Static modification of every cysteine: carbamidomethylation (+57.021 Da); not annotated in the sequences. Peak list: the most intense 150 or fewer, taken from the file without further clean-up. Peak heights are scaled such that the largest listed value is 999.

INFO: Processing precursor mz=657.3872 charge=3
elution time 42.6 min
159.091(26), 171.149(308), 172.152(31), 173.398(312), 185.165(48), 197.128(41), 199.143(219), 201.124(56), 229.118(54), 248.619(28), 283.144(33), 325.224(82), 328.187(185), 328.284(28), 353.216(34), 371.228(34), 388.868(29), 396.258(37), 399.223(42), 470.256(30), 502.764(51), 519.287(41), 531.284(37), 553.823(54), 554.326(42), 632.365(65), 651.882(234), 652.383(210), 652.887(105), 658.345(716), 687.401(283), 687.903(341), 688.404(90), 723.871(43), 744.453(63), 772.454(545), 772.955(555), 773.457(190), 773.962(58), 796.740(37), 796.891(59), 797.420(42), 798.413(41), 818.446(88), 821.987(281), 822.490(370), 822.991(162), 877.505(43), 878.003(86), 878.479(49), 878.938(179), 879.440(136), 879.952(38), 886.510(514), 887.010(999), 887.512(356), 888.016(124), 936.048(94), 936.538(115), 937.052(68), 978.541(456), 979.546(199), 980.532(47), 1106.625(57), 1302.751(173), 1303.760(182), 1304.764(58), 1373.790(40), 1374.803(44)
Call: VVEVGIAPVKPAEFVIFR, probability 90%
Molecular formula: C95H152N22O23
Monoisotopic mass: 1969.1401 Da
Intensity explained: 76%
Bonds covered: 8 of 17
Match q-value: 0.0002
Protein match: Phage tail sheath protein (FEAC_28460, A0A0D8FR14)
Position in protein: 495-512
Organism: Ferrimicrobium acidiphilum
Measured neutral mass: 1969.140 Da
Peak identities: 887.01 y16^2+ M+1 | 772.96 y14^2+ M+1 | 772.45 y14^2+ | 886.51 y16^2+ | 978.54 y8 | 822.49 y15^2+ M+1 | 887.51 y16^2+ M+2 | 687.90 y12^2+ M+1 | 171.15 a2 | 687.40 y12^2+ | 821.99 y15^2+ | 651.88 y11^2+ | 199.14 b2 | 652.38 y11^2+ M+1 | 979.55 y8 M+1 | 773.46 y14^2+ M+2 | 328.19 b3 | 1303.76 y11 M+1 | 1302.75 y11 | 822.99 y15^2+ M+2 | 888.02 y16^2+ M+3 | 652.89 y11^2+ M+2 | 936.05 y17^2+ | 688.40 y12^2+ M+2 | 878.00 y16-17^2+ | 325.22 internal PVK | 1304.76 y11 M+2 | 773.96 y14^2+ M+3 | 201.12 internal VE-28 | 553.82 y9^2+ | 229.12 internal VE | 1374.80 y12 M+1 | 877.51 y16-18^2+ | 554.33 y9^2+ M+1 | 399.22 internal EVGI | 197.13 internal PV | 1373.79 y12 | 396.26 internal APVK | 172.15 a2 M+1

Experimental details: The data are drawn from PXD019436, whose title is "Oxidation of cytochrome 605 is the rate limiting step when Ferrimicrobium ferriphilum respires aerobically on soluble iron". The sample originates from Ferrimicrobium acidiphilum DSM 19497. The sample: run type: fraction series; strain: DSM 19497; material: cells; fraction: basic reverse phase fraction 03. Proteins were cut into peptides with trypsin. Recorded with HCD fragmentation (instrument: Orbitrap Fusion).